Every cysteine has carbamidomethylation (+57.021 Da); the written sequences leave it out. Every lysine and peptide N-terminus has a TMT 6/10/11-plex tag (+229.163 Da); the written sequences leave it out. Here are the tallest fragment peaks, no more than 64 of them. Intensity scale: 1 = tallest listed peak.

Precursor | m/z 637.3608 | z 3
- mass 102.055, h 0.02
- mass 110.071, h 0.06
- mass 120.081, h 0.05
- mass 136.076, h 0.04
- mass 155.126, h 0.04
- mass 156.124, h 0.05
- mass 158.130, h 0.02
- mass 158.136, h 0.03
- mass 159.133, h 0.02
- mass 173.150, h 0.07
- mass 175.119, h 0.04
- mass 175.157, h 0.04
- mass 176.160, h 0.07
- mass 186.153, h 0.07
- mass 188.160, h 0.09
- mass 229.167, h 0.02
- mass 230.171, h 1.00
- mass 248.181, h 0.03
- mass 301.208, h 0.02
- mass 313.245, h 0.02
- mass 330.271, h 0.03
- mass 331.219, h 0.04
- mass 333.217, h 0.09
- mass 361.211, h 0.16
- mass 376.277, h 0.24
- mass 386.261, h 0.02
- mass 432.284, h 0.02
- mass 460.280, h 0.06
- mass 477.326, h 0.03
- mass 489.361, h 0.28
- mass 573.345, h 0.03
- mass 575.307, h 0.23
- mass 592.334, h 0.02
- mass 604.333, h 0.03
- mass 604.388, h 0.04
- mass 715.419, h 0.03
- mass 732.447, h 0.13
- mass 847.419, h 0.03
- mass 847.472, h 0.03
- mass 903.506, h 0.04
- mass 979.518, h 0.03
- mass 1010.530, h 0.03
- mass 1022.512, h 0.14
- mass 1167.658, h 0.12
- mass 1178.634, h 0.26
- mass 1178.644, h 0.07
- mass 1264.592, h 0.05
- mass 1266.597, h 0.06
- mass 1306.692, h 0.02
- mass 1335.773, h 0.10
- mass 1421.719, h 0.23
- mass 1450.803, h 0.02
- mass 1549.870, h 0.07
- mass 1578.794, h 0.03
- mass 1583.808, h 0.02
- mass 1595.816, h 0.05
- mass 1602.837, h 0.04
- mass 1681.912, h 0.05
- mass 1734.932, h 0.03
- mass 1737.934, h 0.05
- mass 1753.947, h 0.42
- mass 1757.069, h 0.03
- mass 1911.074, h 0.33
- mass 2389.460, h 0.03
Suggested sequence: MVDKMDQDLK (confidence 99%)
Formula: C74[13C]12H147N16[15N]3O24S2; Bonds covered: 8 of 9; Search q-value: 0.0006; Protein match: Synaptosomal-associated protein 29 (SNAP29, O95721); Residues: 94-103; Protein's organism: Homo sapiens; Residues the ladder does not order: K4-M5
Assignments:
- mass 102.055, h 0.02, annotation ?
- mass 110.071, h 0.06, annotation ?
- mass 120.081, h 0.05, annotation ?
- mass 136.076, h 0.04, annotation ?
- mass 155.126, h 0.04, annotation ?
- mass 156.124, h 0.05, annotation ?
- mass 158.130, h 0.02, annotation ?
- mass 158.136, h 0.03, annotation ?
- mass 159.133, h 0.02, annotation ?
- mass 173.150, h 0.07, annotation ?
- mass 175.119, h 0.04, annotation ?
- mass 175.157, h 0.04, annotation ?
- mass 176.160, h 0.07, annotation ?
- mass 186.153, h 0.07, annotation ?
- mass 188.160, h 0.09, annotation ?
- mass 229.167, h 0.02, annotation ?
- mass 230.171, h 1.00, annotation intact tag
- mass 248.181, h 0.03, annotation ?
- mass 301.208, h 0.02, annotation ?
- mass 313.245, h 0.02, annotation ?
- mass 330.271, h 0.03, annotation ?
- mass 331.219, h 0.04, annotation ?
- mass 333.217, h 0.09, annotation a_1
- mass 361.211, h 0.16, annotation b_1
- mass 376.277, h 0.24, annotation y_1
- mass 386.261, h 0.02, annotation ?
- mass 432.284, h 0.02, annotation a_2
- mass 460.280, h 0.06, annotation b_2
- mass 477.326, h 0.03, annotation ?
- mass 489.361, h 0.28, annotation y_2
- mass 573.345, h 0.03, annotation ?
- mass 575.307, h 0.23, annotation b_3
- mass 592.334, h 0.02, annotation ?
- mass 604.333, h 0.03, annotation internal DKM
- mass 604.388, h 0.04, annotation y_3
- mass 715.419, h 0.03, annotation y_4-NH3
- mass 732.447, h 0.13, annotation y_4
- mass 847.419, h 0.03, annotation ?
- mass 847.472, h 0.03, annotation y_5
- mass 903.506, h 0.04, annotation ?
- mass 979.518, h 0.03, annotation ?
- mass 1010.530, h 0.03, annotation ?
- mass 1022.512, h 0.14, annotation ?
- mass 1167.658, h 0.12, annotation ?
- mass 1178.634, h 0.26, annotation b_6
- mass 1178.644, h 0.07, annotation ?
- mass 1264.592, h 0.05, annotation ?
- mass 1266.597, h 0.06, annotation ?
- mass 1306.692, h 0.02, annotation b_7
- mass 1335.773, h 0.10, annotation y_7
- mass 1421.719, h 0.23, annotation b_8
- mass 1450.803, h 0.02, annotation y_8
- mass 1549.870, h 0.07, annotation y_9
- mass 1578.794, h 0.03, annotation ?
- mass 1583.808, h 0.02, annotation ?
- mass 1595.816, h 0.05, annotation ?
- mass 1602.837, h 0.04, annotation ?
- mass 1681.912, h 0.05, annotation ?
- mass 1734.932, h 0.03, annotation ?
- mass 1737.934, h 0.05, annotation ?
- mass 1753.947, h 0.42, annotation ?
- mass 1757.069, h 0.03, annotation ?
- mass 1911.074, h 0.33, annotation ?
- mass 2389.460, h 0.03, annotation ?

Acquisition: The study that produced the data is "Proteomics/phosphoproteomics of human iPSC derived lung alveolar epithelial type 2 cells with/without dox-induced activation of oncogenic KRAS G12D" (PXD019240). The analysed material came from Homo sapiens. The sample: strain: iPSC line with NKX2-1 GFP and SFTPC tdTomato reporters; material: iPSC-derived alveolar epithelial type 2 cells; genotype: doxycycline-inducible KRAS G12D in AAVS1; extract: whole proteome; tmt mix: doxycycline vs vehicle. The digesting enzyme was trypsin. For these measurements the instrument was Q Exactive HF-X. The software merged each recognised isotope cluster into one peak at charge 1.